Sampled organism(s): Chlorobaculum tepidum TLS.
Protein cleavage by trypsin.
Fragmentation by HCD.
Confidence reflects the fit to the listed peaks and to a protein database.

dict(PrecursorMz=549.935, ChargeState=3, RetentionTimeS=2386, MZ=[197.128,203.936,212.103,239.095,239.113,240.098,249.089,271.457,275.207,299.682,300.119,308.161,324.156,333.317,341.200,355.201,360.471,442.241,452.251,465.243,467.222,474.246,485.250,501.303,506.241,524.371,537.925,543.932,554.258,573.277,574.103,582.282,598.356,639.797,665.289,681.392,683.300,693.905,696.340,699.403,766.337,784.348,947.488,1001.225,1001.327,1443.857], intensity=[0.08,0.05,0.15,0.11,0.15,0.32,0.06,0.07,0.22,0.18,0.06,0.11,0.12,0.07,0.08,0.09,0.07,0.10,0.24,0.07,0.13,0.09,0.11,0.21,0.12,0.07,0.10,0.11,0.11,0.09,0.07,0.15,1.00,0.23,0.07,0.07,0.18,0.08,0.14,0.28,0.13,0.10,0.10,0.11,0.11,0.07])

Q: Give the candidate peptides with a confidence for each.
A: QQIDSETM[Oxidation]TPPEKK
Reliability: 0.99

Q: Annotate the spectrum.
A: b2-H2O 239.113; b2-NH3 240.098; internal-TM[Oxidation] 249.089; y2 275.207; y5 2+ 299.682; internal-PPE 324.156; y6-H2O 2+ 341.200; internal-PPEK 452.251; y8-H2O 2+ 465.243; b4-H2O 467.222; y8 2+ 474.246; y4 501.303; precursor-H2O 3+ 543.932; b5-H2O 554.258; y10-H2O 2+ 573.277; y10 2+ 582.282; y5 598.356; y11 2+ 639.797; y6-H2O 681.392; b6-H2O 683.300; y12 2+ 696.340; y6 699.403; b7-H2O 784.348; y8 947.488

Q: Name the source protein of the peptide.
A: Hydrogenase/sulfur reductase, beta subunit (hydB-2, Q8KD08), residues 75 to 88.

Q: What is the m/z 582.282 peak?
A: The peak at m/z 582.282 is assigned to y10 2+, which represents the last 10 residues (SETMTPPEKK), charge 2+.

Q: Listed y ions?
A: y2, y4, y5, y6, y8, y10, y11 and y12.